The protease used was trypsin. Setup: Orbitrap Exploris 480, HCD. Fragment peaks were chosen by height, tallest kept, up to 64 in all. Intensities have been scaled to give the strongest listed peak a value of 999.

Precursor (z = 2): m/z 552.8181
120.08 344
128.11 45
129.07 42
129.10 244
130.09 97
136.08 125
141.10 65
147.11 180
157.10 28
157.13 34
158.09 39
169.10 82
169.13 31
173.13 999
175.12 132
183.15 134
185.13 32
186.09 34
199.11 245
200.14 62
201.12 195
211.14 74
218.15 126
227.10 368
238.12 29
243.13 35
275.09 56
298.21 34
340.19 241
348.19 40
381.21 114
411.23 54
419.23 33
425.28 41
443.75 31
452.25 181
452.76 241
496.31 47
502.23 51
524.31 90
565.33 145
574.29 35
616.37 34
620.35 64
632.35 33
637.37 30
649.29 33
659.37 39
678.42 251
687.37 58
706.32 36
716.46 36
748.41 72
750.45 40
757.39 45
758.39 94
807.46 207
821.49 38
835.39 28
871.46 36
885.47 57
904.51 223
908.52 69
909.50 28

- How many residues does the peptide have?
  Residues: 10.

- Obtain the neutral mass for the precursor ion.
  First m/z − 1.00728, then × 2: 1103.622 Da.

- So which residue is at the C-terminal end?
  Residue: lysine (K).

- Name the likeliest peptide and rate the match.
  1. TVPELIAYAK (secure)

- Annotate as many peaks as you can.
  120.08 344 ?
128.11 45 ?
129.07 42 ?
129.10 244 y1-H2O
130.09 97 y1-NH3
136.08 125 immonium Y
141.10 65 ?
147.11 180 y1
157.10 28 ?
157.13 34 int IA-CO
158.09 39 ?
169.10 82 ?
169.13 31 ?
173.13 999 a2
175.12 132 ?
183.15 134 ?
185.13 32 int IA
186.09 34 ?
199.11 245 int PE-CO
200.14 62 y2-H2O
201.12 195 b2
211.14 74 ?
218.15 126 y2
227.10 368 int PE
238.12 29 ?
243.13 35 int EL
275.09 56 ?
298.21 34 int LIA
340.19 241 int PEL
348.19 40 int IAY
381.21 114 y3
411.23 54 ?
419.23 33 int IAYA
425.28 41 ?
443.75 31 y8-H2O++
452.25 181 y4
452.76 241 y8++
496.31 47 ?
502.23 51 ?
524.31 90 int PELIA
565.33 145 y5
574.29 35 ?
616.37 34 ?
620.35 64 ?
632.35 33 ?
637.37 30 ?
649.29 33 ?
659.37 39 ?
678.42 251 y6
687.37 58 int PELIAY
706.32 36 ?
716.46 36 ?
748.41 72 ?
750.45 40 ?
757.39 45 ?
758.39 94 ?
807.46 207 y7
821.49 38 ?
835.39 28 ?
871.46 36 ?
885.47 57 ?
904.51 223 y8
908.52 69 ?
909.50 28 ?
Probably co-isolated: ERESFGQPLFQHQAVQFR (4+, m/z 551.78): y1 175.12, b4 502.23, y5 620.35, y6 748.41, y7 885.47